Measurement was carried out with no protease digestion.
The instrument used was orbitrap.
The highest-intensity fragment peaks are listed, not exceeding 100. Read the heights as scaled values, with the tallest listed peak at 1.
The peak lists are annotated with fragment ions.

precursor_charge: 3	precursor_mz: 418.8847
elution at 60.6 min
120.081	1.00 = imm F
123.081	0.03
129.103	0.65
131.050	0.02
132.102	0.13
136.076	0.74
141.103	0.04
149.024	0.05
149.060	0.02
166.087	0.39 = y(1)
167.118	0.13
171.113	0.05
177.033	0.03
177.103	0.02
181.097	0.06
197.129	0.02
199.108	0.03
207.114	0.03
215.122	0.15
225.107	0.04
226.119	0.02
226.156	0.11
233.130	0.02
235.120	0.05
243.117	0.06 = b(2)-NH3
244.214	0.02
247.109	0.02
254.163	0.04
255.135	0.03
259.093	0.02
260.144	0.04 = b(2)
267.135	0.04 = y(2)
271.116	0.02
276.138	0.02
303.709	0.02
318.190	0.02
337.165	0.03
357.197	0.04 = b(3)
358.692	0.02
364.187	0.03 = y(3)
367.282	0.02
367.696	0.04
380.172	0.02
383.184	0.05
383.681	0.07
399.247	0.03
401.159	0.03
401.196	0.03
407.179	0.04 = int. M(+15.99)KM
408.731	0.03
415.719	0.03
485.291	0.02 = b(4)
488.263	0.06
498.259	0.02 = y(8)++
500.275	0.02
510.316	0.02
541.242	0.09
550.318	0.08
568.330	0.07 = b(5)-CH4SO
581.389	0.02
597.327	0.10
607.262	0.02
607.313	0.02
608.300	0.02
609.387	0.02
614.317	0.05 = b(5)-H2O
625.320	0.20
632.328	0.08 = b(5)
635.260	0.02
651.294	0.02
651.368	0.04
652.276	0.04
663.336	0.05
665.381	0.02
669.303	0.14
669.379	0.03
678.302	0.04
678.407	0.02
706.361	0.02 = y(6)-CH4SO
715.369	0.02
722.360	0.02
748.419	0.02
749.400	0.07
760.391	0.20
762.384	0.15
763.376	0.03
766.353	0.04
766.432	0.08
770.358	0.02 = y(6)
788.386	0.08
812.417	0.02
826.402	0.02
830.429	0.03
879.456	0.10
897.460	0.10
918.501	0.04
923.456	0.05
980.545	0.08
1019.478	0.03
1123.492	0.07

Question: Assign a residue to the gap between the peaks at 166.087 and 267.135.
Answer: The gap comes to 101.048. The residue that fits is threonine (T), residue mass 101.048.

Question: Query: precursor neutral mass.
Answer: Result 1253.632 Da; calc: (m/z − 1.00728) × 3.

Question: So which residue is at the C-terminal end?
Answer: Phenylalanine [F].

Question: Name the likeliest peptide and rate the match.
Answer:
1. KMPKM(+15.99)KMPTF (fairly confident)

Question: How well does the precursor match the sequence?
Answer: We calculate m/z 418.8851, so the error is -0.9 ppm.

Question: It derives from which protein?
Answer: Neuroblast differentiation-associated protein AHNAK (AHNAK, Q09666), residues 627 to 636.

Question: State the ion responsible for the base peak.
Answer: The m/z 120.081 peak is imm F, meaning the immonium ion of phenylalanine.

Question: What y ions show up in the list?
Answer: y1, y2, y3, y6 and y8.